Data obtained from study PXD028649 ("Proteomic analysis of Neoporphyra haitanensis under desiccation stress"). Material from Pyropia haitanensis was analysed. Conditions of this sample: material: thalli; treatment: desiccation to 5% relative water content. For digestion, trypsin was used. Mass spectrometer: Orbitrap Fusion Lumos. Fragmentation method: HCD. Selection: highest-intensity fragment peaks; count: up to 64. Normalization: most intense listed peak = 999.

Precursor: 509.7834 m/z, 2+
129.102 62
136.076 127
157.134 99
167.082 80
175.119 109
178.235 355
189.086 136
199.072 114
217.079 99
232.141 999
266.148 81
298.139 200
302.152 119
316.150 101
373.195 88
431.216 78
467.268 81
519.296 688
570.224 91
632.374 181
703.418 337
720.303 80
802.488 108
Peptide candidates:
- DTVALPGFAK (confidence 0.90)
Formula: C47H75N11O14
Theoretical neutral mass: 1017.5495 Da
Cleavages seen: 4 of 9
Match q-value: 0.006
Stretches of unproven order: D1-T2, P6-K10
Peaks accounted for: 129.102 -> y1-H2O; 189.086 -> a2; 199.072 -> b2-H2O; 217.079 -> b2; 298.139 -> b3-H2O; 302.152 -> int. PGF; 316.150 -> b3; 519.296 -> y5; 632.374 -> y6; 703.418 -> y7; 802.488 -> y8